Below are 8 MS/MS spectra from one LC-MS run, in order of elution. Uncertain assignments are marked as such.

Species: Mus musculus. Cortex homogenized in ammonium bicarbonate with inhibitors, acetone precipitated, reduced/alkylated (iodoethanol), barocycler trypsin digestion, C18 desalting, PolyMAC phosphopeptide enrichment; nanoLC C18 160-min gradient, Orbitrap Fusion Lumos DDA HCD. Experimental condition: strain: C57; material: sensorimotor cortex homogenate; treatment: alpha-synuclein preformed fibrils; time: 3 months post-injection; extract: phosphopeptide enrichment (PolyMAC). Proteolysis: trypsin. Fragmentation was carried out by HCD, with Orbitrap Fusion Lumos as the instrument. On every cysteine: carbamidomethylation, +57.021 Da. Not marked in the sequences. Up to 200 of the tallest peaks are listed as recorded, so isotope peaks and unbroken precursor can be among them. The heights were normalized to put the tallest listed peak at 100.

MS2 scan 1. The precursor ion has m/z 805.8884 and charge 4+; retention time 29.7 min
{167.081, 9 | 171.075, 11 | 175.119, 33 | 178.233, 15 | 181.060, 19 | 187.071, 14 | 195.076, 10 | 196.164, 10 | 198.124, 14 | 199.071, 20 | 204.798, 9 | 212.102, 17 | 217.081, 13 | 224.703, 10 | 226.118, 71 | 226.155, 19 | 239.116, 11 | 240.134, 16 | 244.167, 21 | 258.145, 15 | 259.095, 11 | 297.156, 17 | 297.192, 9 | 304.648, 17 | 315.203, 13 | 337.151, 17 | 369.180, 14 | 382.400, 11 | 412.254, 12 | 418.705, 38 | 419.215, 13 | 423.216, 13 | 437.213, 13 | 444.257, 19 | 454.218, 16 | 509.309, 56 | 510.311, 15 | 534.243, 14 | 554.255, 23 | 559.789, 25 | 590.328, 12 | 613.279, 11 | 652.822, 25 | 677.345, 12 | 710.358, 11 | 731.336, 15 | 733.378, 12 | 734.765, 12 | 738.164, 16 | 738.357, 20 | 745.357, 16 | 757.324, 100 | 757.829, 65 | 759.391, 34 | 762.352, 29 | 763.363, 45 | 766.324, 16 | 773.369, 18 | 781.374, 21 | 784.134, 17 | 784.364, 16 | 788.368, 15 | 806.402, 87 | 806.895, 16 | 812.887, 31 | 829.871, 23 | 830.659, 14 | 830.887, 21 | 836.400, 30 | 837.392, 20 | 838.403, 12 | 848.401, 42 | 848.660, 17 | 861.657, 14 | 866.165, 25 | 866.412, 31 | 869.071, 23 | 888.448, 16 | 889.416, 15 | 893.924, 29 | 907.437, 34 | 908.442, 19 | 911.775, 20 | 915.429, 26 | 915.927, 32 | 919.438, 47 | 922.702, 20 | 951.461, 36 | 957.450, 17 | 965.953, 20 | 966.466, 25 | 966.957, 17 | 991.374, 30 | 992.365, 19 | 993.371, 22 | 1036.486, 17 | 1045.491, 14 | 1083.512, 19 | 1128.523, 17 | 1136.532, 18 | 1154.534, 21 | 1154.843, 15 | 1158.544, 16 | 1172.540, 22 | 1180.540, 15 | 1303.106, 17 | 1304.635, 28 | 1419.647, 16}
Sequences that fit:
#1 REHANIDAQSGSQAPNPSTTIS(+79.97)PGKSPPPAK, 35%
#2 REHANIDAQSGSQAPNPSTTISPGKS(+79.97)PPPAK, 30%
#3 REHANIDAQS(+79.97)GSQAPNPSTTISPGKSPPPAK, 10%
#4 REHANIDAQSGS(+79.97)QAPNPSTTISPGKSPPPAK, 5%
#5 something else, 20%
The doubt is over which residue is modified.
Peak assignments (top candidate):
315.203	y3
412.254	y4
509.309	y5
1045.491	y10
423.216	b3
304.648	b5²⁺
836.400	b7
418.705	b7²⁺
907.437	b8
454.218	b8²⁺
297.192	y3-H2O
239.116	b4-NH3²⁺
889.416	b8-H2O
829.871	b16-H2O²⁺
510.311	y5 M+1
908.442	b8 M+1

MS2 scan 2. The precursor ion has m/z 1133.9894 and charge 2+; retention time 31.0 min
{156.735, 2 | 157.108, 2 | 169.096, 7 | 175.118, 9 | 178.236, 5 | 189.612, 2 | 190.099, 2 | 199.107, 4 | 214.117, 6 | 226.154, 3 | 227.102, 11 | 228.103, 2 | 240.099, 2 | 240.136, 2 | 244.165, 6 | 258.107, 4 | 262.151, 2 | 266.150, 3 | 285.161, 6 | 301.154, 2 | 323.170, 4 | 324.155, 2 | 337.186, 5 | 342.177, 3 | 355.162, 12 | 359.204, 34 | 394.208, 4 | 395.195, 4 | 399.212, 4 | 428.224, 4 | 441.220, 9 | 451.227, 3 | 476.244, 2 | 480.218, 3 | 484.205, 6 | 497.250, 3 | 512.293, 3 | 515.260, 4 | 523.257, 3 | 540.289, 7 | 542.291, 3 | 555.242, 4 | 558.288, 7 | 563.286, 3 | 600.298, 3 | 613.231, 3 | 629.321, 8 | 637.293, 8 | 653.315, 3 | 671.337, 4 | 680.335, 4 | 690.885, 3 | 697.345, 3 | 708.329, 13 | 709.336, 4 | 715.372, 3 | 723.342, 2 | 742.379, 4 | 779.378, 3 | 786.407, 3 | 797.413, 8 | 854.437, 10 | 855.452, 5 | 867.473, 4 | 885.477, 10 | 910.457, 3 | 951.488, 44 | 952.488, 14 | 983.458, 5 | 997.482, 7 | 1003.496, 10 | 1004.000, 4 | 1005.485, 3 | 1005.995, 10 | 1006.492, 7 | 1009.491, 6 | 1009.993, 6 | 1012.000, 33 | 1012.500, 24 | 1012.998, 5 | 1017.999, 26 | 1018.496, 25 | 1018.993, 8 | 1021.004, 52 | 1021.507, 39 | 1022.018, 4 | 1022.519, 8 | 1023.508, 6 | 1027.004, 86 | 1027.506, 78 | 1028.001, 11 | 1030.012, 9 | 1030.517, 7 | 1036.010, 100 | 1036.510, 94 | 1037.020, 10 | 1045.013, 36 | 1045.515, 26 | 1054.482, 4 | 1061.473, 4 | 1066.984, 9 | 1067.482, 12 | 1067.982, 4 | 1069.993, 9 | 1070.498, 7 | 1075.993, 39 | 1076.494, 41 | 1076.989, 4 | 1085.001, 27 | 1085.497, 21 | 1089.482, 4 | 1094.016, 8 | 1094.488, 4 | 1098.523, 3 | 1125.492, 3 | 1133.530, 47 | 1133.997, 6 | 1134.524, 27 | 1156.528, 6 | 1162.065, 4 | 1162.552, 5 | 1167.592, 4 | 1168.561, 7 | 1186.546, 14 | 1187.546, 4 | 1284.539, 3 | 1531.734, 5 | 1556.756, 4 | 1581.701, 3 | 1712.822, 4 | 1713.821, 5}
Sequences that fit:
#1 RQSS(+79.97)VTSQSQDVASLSS(+79.97)PSR, 55%
#2 RQS(+79.97)SVTSQSQDVASLSS(+79.97)PSR, 35%
The doubt is over which residue is modified.
Peak assignments (top candidate):
175.118	y1
262.151	y2
359.204	y3
613.231	y5
983.458	y9
285.161	b2
1284.539	b11
157.108	y1-H2O
342.177	y3-NH3
428.224	y4-H3PO4
515.260	y5-H3PO4
715.372	y7-H3PO4
786.407	y8-H3PO4
885.477	y9-H3PO4
1531.734	y15-H3PO4
441.220	b4-H3PO4
540.289	b5-H3PO4
1186.546	b11-H3PO4
1556.756	b15-H3PO4
1085.001	prec-H3PO4²⁺
1125.492	prec-NH3²⁺
1085.497	prec-H3PO4²⁺ M+1
1187.546	b11-H3PO4 M+1

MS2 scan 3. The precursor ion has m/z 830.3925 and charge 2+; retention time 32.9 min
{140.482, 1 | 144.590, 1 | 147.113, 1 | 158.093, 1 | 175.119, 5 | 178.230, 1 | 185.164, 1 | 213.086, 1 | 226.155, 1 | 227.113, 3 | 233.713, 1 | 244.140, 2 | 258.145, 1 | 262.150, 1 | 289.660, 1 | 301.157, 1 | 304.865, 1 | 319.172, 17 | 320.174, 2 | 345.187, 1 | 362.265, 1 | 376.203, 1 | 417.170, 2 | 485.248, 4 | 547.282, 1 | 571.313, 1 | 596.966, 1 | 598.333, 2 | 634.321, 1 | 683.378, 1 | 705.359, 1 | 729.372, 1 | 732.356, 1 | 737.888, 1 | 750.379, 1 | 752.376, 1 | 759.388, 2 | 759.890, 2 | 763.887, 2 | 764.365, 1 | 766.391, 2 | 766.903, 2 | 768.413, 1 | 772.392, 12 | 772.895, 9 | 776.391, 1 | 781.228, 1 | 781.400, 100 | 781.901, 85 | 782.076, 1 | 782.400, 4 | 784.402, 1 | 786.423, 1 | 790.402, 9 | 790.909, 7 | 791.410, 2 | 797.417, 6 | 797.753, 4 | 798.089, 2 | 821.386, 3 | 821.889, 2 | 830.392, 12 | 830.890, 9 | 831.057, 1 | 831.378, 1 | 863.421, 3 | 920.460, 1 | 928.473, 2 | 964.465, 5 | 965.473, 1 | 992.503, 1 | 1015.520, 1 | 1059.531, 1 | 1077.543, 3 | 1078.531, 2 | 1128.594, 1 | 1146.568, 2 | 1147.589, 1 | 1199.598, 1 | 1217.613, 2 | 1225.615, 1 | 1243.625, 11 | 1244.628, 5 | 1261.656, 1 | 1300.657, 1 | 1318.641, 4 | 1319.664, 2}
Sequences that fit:
#1 SRTAS(+79.97)LTSAASIDGSR, 95%
Peak assignments:
175.119	y1
262.150	y2
319.172	y3
547.282	y5
634.321	y6
705.359	y7
776.391	y8
863.421	y9
964.465	y10
1077.543	y11
244.140	b2
345.187	b3
158.093	y1-NH3
301.157	y3-H2O
417.170	y4-NH3
1059.531	y11-H2O
1146.568	y12-H3PO4
1217.613	y13-H3PO4
737.888	y15-H3PO4²⁺
227.113	b2-NH3
485.248	b5-H3PO4
598.333	b6-H3PO4
928.473	b10-H3PO4
1015.520	b11-H3PO4
1128.594	b12-H3PO4
1243.625	b13-H3PO4
1300.657	b14-H3PO4
781.400	prec-H3PO4²⁺
821.386	prec-H2O²⁺
830.392	prec²⁺
320.174	y3 M+1
781.901	prec-H3PO4²⁺ M+1
782.400	prec-H3PO4²⁺ M+2
821.889	prec-H2O²⁺ M+1
830.890	prec²⁺ M+1
965.473	y10 M+1
1244.628	b13-H3PO4 M+1

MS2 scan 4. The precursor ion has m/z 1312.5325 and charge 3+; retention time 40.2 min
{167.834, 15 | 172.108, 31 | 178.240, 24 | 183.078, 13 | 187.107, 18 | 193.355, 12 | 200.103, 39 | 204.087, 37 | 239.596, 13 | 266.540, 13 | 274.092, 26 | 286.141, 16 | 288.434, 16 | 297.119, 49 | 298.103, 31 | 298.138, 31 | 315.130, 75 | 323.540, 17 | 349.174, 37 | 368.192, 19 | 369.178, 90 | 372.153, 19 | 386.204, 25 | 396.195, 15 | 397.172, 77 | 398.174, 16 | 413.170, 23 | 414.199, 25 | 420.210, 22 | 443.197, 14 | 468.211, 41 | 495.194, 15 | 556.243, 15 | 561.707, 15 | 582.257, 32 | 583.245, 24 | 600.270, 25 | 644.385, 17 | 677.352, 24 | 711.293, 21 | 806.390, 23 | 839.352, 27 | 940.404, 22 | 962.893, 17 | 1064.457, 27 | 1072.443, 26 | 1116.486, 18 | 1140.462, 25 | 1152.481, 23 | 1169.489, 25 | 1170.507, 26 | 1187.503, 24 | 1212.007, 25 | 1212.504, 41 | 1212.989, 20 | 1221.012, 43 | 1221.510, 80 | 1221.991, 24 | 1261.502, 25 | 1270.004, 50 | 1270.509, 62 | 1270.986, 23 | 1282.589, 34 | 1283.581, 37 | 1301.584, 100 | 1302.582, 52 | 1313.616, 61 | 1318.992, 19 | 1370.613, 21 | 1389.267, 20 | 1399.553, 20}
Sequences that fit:
#1 QADVADQQTTELPAENGETENQS(+79.97)PAS(+79.97)EEEKEAKSD, 85%
#2 something else, 15%
Peak assignments:
349.174	y3
420.210	y4
677.352	y6
806.390	y7
468.211	y8²⁺
1064.457	y9
1399.553	y12
200.103	b2
315.130	b3
414.199	b4
600.270	b6
1187.503	b11
1301.584	y12-H3PO4
183.078	b2-NH3
297.119	b3-H2O
298.103	b3-NH3
396.195	b4-H2O
397.172	b4-NH3
582.257	b6-H2O
583.245	b6-NH3
711.293	b7-NH3
839.352	b8-NH3
940.404	b9-NH3
1169.489	b11-H2O
1170.507	b11-NH3
1282.589	b12-H2O
1283.581	b12-NH3
172.108	a2
386.204	a4
286.141	internal-ADV
298.138	internal-PAE
372.153	internal-DQQ
398.174	b4-NH3 M+1
1302.582	y12-H3PO4 M+1

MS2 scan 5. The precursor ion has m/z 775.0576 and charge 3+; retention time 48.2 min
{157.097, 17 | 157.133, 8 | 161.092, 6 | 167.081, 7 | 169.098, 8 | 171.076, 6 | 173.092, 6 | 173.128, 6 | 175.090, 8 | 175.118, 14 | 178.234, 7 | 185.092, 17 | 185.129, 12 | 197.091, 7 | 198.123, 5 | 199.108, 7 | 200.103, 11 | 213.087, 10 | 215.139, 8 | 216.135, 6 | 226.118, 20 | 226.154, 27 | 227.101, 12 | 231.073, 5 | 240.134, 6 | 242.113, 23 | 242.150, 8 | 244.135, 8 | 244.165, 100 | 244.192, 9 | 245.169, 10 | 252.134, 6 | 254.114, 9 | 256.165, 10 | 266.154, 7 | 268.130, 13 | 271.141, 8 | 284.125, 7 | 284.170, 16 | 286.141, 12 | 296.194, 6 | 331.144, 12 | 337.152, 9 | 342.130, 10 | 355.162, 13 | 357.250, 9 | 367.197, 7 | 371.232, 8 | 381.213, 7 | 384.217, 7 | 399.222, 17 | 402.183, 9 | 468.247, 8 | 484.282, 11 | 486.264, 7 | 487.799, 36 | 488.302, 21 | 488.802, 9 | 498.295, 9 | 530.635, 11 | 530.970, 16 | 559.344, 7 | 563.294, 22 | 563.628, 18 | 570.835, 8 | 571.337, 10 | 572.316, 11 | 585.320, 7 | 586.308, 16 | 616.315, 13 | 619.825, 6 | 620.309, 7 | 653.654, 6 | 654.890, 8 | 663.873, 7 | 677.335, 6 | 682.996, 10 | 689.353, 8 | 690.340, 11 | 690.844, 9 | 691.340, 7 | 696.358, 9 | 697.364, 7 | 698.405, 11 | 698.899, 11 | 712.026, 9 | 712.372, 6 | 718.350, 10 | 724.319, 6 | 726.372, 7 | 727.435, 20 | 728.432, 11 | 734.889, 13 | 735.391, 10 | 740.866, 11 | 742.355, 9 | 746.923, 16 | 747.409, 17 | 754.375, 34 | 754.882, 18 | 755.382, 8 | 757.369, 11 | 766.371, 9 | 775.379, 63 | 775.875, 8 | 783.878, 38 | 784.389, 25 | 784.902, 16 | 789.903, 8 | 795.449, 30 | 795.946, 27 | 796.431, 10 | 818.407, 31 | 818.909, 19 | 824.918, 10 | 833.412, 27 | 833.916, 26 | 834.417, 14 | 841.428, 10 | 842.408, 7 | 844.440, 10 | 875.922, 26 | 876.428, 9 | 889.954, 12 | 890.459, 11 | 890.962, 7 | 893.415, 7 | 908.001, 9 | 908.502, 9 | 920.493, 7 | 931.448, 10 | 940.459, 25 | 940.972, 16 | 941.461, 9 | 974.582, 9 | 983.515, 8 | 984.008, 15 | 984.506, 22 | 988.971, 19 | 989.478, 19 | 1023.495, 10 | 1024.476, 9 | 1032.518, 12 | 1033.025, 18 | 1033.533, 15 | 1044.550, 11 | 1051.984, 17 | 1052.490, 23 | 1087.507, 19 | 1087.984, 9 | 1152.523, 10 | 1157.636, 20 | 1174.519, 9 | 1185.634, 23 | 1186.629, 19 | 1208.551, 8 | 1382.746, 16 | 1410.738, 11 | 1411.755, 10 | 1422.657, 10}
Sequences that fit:
#1 ATSPSTLVSTGPSSRS(+79.97)PATTLPK, 50%
#2 ATSPSTLVSTGPSS(+79.97)RSPATTLPK, 15%
#3 ATSPSTLVST(+79.97)GPSSRSPATTLPK, 10%
#4 ATSPSTLVSTGPS(+79.97)SRSPATTLPK, 5%
#5 something else, 20%
The doubt is over which residue is modified.
Peak assignments (top candidate):
244.165	y2
357.250	y3
559.344	y5
727.435	y7
783.878	y15²⁺
833.412	y16²⁺
889.954	y17²⁺
1032.518	y20²⁺
173.092	b2
844.440	b9
226.154	y2-H2O
734.889	y15-H3PO4²⁺
242.113	b3-H2O
984.506	b11-H2O
268.130	internal-TSP-H2O
286.141	internal-TSP
399.222	internal-PSTL
498.295	internal-PSTLV
585.320	internal-PSTLVS
245.169	y2 M+1
728.432	y7 M+1
735.391	y15-H3PO4²⁺ M+1
833.916	y16²⁺ M+1
834.417	y16²⁺ M+2
890.459	y17²⁺ M+1
890.962	y17²⁺ M+2
1033.025	y20²⁺ M+1
1033.533	y20²⁺ M+2

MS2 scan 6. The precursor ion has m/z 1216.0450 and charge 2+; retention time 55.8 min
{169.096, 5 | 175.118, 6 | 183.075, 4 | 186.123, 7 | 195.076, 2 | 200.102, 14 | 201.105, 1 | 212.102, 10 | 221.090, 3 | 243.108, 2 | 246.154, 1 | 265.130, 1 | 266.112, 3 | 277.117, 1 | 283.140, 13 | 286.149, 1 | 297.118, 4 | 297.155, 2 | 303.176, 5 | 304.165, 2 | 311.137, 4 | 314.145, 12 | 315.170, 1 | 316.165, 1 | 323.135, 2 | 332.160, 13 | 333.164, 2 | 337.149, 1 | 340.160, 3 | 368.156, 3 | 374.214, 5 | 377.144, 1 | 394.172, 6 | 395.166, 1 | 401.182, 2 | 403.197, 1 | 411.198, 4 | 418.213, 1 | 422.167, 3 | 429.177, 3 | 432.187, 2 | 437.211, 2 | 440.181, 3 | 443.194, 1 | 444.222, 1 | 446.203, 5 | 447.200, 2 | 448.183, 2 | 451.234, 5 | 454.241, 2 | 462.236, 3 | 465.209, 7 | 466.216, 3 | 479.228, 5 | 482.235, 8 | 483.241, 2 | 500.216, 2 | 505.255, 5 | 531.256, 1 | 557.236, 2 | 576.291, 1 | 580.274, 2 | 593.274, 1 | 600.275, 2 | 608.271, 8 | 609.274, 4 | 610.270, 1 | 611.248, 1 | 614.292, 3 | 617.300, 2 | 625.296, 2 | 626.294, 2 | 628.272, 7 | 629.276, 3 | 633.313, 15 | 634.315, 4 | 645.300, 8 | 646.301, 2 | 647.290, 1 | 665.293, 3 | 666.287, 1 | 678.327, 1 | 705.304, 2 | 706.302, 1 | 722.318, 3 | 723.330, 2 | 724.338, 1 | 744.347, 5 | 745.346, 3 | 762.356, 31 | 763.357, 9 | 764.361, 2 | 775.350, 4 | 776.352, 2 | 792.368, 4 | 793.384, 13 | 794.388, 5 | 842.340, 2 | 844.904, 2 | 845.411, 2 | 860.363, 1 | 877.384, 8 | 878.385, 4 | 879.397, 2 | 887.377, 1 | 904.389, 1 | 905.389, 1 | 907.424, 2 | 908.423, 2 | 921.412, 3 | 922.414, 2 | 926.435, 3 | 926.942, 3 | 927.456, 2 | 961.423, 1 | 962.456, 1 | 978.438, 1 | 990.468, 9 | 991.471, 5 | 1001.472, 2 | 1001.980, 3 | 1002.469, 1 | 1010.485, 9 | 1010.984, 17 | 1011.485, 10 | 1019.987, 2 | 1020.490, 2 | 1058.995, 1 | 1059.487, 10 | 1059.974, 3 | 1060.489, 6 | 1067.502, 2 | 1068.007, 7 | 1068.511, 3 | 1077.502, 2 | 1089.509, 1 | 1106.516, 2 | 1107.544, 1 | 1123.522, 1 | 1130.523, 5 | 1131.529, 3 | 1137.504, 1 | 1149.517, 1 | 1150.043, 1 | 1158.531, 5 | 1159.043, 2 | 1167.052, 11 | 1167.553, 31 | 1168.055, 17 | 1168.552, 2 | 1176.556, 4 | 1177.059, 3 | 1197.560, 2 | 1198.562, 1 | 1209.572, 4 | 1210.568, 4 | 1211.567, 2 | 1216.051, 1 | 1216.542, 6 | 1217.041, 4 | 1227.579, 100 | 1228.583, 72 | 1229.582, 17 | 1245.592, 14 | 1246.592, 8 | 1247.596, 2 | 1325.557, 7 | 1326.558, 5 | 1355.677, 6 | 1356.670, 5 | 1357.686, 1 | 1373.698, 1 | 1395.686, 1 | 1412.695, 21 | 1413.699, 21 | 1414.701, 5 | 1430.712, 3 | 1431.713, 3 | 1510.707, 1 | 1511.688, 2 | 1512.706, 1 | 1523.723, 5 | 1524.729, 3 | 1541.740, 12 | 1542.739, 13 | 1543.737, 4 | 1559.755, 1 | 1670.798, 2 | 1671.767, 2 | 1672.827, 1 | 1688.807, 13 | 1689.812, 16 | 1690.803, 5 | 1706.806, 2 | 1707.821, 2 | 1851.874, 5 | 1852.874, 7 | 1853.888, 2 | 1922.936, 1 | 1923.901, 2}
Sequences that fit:
#1 AQNPAYFEGKPAS(+79.97)LDEGAMAGAR, 99%
Peak assignments:
175.118	y1
246.154	y2
303.176	y3
374.214	y4
505.255	y5
576.291	y6
633.313	y7
762.356	y8
877.384	y9
990.468	y10
1325.557	y13
200.102	b2
314.145	b3
411.198	b4
482.235	b5
645.300	b6
792.368	b7
921.412	b8
978.438	b9
1106.516	b10
744.347	y8-H2O
860.363	y9-NH3
1130.523	y12-H3PO4
1227.579	y13-H3PO4
614.292	y13-H3PO4²⁺
1355.677	y14-H3PO4
1412.695	y15-H3PO4
1541.740	y16-H3PO4
1688.807	y17-H3PO4
844.904	y17-H3PO4²⁺
1851.874	y18-H3PO4
926.435	y18-H3PO4²⁺
1010.485	y20-H3PO4²⁺
1067.502	y21-H3PO4²⁺
183.075	b2-NH3
297.118	b3-NH3
394.172	b4-NH3
465.209	b5-NH3
628.272	b6-NH3
775.350	b7-NH3
904.389	b8-NH3
1089.509	b10-NH3
286.149	a3
454.241	a5
617.300	a6
1167.052	prec-H3PO4²⁺
169.096	internal-PA
186.123	internal-GK
212.102	internal-NP
243.108	internal-QN
277.117	internal-FE
283.140	internal-NPA
311.137	internal-YF
332.160	internal-PAY
340.160	internal-QNP
440.181	internal-YFE
446.203	internal-NPAY
462.236	internal-FEGK
479.228	internal-PAYF
608.271	internal-PAYFE
665.293	internal-PAYFEG
201.105	b2 M+1
333.164	internal-PAY M+1
466.216	b5-NH3 M+1
483.241	b5 M+1
609.274	internal-PAYFE M+1
629.276	b6-NH3 M+1
634.315	y7 M+1
646.301	b6 M+1
745.346	y8-H2O M+1
763.357	y8 M+1
764.361	y8 M+2
776.352	b7-NH3 M+1
845.411	y17-H3PO4²⁺ M+1
878.385	y9 M+1
905.389	b8-NH3 M+1
922.414	b8 M+1
926.942	y18-H3PO4²⁺ M+1
991.471	y10 M+1
1010.984	y20-H3PO4²⁺ M+1
1011.485	y20-H3PO4²⁺ M+2
1131.529	y12-H3PO4 M+1
1228.583	y13-H3PO4 M+1
1229.582	y13-H3PO4 M+2
1326.558	y13 M+1
1356.670	y14-H3PO4 M+1
1413.699	y15-H3PO4 M+1
1414.701	y15-H3PO4 M+2
1542.739	y16-H3PO4 M+1
1543.737	y16-H3PO4 M+2
1689.812	y17-H3PO4 M+1
1690.803	y17-H3PO4 M+2
1852.874	y18-H3PO4 M+1
1853.888	y18-H3PO4 M+2

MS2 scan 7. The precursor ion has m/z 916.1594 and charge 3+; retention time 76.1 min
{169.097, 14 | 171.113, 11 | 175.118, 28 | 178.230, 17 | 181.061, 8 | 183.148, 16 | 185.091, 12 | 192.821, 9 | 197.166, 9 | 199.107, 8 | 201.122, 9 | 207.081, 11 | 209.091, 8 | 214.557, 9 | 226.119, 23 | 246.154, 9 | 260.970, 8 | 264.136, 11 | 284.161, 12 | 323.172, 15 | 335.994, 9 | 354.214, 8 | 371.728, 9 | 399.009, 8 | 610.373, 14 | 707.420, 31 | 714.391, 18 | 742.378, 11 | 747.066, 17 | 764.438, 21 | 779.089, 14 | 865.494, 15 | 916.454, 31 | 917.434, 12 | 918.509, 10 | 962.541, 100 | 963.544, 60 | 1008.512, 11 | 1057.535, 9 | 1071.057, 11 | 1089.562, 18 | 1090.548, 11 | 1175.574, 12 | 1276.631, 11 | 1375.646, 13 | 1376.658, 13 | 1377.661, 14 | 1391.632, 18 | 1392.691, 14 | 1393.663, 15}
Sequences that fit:
#1 SKS(+79.97)PPKVPIVIQDDSLPTGPPPQIR, 50%
#2 S(+79.97)KSPPKVPIVIQDDSLPTGPPPQIR, 35%
#3 something else, 15%
The doubt is over which residue is modified.
Peak assignments (top candidate):
175.118	y1
610.373	y5
707.420	y6
354.214	y6²⁺
764.438	y7
865.494	y8
962.541	y9
1392.691	y13
199.107	b2-NH3
323.172	internal-PPQ
963.544	y9 M+1

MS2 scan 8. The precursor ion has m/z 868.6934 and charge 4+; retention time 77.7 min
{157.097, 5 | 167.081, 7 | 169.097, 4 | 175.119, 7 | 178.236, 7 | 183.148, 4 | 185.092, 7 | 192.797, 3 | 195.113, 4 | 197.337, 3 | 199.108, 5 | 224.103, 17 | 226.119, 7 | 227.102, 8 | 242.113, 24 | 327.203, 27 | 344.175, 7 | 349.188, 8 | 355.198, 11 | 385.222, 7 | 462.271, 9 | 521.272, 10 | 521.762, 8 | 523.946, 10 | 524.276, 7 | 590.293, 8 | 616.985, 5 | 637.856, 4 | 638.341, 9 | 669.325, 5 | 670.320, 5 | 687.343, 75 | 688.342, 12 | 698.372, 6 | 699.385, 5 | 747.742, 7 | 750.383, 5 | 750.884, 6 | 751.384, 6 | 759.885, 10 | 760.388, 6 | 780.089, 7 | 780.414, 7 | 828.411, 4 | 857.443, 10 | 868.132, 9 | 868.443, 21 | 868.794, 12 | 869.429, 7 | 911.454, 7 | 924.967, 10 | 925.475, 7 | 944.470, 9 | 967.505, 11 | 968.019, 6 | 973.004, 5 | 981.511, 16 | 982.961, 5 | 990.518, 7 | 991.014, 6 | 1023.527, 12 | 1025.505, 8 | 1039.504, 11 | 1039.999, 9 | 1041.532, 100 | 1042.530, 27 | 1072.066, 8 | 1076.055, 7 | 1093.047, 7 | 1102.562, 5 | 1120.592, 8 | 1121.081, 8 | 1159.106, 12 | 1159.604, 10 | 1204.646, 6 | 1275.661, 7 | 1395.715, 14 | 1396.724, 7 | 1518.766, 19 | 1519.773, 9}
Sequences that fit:
#1 RLNNLS(+79.97)PASHLASSSPPPGLPSGLPSGLPSGSPSR, 25%
#2 RLNNLSPASHLASSS(+79.97)PPPGLPSGLPSGLPSGSPSR, 25%
#3 RLNNLSPASHLASS(+79.97)SPPPGLPSGLPSGLPSGSPSR, 5%
#4 something else, 45%
The doubt is over which residue is modified.
Peak assignments (top candidate):
175.119	y1
590.293	y6
687.343	y7
344.175	y7²⁺
857.443	y9
944.470	y10
1041.532	y11
521.272	y11²⁺
1395.715	y15
698.372	y15²⁺
990.518	b30³⁺
669.325	y7-H2O
670.320	y7-NH3
1023.527	y11-H2O
224.103	internal-PSG-H2O
242.113	internal-PSG
349.188	internal-PPPG
355.198	internal-GLPS
462.271	internal-PPPGL
688.342	y7 M+1
1042.530	y11 M+1
1396.724	y15 M+1